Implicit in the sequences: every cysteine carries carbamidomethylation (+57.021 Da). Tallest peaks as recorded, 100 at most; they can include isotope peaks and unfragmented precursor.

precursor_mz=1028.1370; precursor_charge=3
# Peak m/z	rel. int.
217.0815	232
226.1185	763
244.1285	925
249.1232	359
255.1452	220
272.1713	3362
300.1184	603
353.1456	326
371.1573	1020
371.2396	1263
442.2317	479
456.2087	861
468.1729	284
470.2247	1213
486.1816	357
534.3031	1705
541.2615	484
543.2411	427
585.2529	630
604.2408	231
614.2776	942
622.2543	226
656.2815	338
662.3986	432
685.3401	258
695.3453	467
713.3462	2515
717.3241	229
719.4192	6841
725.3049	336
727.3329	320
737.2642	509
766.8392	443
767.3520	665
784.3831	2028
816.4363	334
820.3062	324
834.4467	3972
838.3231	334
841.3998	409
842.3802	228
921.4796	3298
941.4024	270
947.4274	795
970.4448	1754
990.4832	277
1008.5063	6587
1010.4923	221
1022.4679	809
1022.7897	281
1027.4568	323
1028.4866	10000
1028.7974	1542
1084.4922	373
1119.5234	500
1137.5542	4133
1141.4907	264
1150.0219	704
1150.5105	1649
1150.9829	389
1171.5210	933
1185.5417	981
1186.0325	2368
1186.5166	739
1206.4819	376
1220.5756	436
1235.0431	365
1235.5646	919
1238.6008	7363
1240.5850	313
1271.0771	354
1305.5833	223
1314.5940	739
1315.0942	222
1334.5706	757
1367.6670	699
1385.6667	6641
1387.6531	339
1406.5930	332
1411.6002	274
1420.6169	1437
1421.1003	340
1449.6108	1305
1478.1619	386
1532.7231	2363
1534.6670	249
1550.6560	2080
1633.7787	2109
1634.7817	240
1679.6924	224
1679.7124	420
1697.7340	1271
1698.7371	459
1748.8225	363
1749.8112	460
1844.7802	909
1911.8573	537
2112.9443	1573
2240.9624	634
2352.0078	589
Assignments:
ion	m/z
y2 +PR	272.1713
y3 +V	371.2396
y4 +Y	534.3031
y5 +K	662.3986
y6 +G	719.4192
y7 +N[Deamidated]	834.4467
y8 +S	921.4796
y9 +S	1008.5063
y10 +E	1137.5542
y11 +T	1238.6008
y12 +F	1385.6667
y13 +F	1532.7231
y14 +T	1633.7787
y15 +D	1748.8225
y16 +Y	1911.8573
y19 +GGS	2112.9443
y21++ +GE	1150.0219
b2 +KD	244.1285
b4 +PD	456.2087
b5 +S	543.2411
b6 +A	614.2776
b7 +V	713.3462
b8 +A	784.3831
b9 +G	841.3998
b10 +E	970.4448
b12 +GG	1084.4922
b13 +S	1171.5210
b14 +Y	1334.5706
b15 +D	1449.6108
b15++	725.3049
b16 +T	1550.6560
b17 +F	1697.7340
b18 +F	1844.7802
y2-NH3	255.1452
y11-H2O	1220.5756
y12-H2O	1367.6670
y16-H2O++	947.4274
y21-NH3++	1141.4907
y25-NH3++	1305.5833
b2-H2O	226.1185
b8-NH3	767.3520
b17-H2O	1679.7124
precursor-NH3+++	1022.4679
int DT	217.0815
int TF	249.1232
int PDS	300.1184
int PDSA	371.1573
int PDSAV	470.2247
int PDSAVA	541.2615
y14 13C	1634.7817
b17 13C	1698.7371
y15 13C	1749.8112
Candidate sequences:
  KDPDSAVAGEGGSYDTFFTESSN[Deamidated]GKYVPR 98%
Modifications: deamidation on N23
Calculated monoisotopic mass: 3081.3840 Da
Precursor mass error: +1.7 ppm
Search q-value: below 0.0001
Protein match: Tubulin alpha chain (SMACR_04628, A0A8S9A4Y9)
Taxon: Sordaria macrospora
Residues the ladder does not order: K1-D2, P3-D4, P28-R29

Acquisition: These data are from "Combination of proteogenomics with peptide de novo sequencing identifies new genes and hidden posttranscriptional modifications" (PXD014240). Sample organism: Sordaria macrospora. Cleavage enzyme: trypsin.